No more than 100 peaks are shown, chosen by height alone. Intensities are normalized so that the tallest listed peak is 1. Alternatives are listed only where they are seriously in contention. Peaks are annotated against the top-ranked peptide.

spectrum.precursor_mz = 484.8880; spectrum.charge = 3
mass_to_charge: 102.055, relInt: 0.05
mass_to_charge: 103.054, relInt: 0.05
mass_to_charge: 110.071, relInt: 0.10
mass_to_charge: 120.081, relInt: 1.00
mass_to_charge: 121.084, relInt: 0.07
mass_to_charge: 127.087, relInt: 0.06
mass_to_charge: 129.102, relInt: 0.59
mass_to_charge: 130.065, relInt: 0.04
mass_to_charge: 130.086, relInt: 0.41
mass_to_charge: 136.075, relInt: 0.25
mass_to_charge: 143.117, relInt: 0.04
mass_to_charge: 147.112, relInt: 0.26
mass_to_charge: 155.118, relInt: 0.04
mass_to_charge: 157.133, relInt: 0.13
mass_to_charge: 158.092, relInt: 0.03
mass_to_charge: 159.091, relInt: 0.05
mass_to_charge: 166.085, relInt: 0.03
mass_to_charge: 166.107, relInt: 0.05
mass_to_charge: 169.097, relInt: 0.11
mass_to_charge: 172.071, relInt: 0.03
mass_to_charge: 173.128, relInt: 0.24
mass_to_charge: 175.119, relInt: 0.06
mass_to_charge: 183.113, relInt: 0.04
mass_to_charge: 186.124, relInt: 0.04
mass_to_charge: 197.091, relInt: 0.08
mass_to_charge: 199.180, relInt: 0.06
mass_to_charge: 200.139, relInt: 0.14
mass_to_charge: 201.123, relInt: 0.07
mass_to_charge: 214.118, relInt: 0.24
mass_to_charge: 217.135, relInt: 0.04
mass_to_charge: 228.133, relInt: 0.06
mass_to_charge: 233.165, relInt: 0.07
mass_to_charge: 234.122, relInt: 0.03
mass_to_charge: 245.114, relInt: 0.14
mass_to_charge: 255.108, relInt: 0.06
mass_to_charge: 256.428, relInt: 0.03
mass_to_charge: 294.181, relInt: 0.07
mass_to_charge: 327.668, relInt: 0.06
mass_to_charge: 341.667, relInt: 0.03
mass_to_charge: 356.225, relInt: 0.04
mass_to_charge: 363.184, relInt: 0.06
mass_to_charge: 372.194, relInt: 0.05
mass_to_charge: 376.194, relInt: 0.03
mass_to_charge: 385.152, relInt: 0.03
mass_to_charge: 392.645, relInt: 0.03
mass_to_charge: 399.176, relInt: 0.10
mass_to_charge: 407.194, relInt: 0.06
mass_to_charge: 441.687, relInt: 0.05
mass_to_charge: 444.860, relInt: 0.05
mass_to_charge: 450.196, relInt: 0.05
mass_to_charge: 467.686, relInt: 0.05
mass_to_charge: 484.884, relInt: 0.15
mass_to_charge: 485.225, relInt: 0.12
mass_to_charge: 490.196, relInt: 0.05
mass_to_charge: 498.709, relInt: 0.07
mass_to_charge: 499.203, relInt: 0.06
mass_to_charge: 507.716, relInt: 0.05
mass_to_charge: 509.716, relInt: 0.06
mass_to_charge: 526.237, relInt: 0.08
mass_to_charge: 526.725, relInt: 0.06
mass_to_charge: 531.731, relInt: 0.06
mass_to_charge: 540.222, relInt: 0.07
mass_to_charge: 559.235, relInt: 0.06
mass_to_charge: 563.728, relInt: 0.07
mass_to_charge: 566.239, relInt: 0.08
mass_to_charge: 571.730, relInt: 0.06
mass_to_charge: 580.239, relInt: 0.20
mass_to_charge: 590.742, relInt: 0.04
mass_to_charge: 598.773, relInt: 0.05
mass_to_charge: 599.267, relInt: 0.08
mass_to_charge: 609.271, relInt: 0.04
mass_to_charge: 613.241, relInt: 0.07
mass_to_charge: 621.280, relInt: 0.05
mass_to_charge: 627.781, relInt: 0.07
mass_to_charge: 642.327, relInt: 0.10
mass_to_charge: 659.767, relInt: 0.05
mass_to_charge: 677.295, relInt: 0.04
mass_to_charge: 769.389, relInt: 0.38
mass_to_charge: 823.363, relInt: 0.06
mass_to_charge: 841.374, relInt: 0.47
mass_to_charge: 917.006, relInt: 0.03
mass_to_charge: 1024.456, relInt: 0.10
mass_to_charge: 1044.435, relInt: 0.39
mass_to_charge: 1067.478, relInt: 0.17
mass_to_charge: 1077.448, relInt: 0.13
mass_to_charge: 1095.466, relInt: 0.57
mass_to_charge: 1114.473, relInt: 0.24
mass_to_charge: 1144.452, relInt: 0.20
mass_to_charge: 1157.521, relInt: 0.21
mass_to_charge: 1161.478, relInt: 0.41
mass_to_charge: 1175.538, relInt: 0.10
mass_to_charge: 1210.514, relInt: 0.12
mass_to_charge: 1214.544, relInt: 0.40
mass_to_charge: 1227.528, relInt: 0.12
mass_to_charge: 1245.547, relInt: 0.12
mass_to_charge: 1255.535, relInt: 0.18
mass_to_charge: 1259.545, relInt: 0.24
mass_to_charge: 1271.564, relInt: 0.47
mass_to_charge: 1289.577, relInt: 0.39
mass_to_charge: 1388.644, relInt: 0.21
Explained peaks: y_1+ = 147.112, y_2+ = 294.181, y_8++ = 490.196, y_9++ = 563.728, y_11++ = 677.295, b_2+ = 214.118, b_7+ = 841.374, y_1-H2O+ = 129.102, y_1-NH3+ = 130.086, y_9-CH4SO++ = 531.731, y_10-CH4SO+ = 1175.538, y_11-CH4SO+ = 1289.577, b_2-NH3+ = 197.091, b_7-H2O+ = 823.363, a_2+ = 186.124, prec+++ = 484.884, Imm-F = 120.081, Imm-F M+1 = 121.084
Potential peptides:
1. VNIFLTDM[Oxidation]GNFK, carrying a calcium ion in place of two protons (+37.947 Da) at an undetermined site	0.90
From protein: Isoleucine biosynthesis protein (DASC09_056470, A0AAV5QW21)
Location: 97-108

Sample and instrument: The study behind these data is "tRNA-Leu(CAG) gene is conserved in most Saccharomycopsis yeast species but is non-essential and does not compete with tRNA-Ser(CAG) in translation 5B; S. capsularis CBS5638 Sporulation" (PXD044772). The sample originates from Saccharomycopsis capsularis. Sample details: strain: CBS5638; material: cells; treatment: sporulation; time: 24 days; medium: YM agar. The digestion used trypsin. The measurements were made on Q Exactive. Where isotope peaks gave a fragment's charge, it was converted to its singly charged m/z.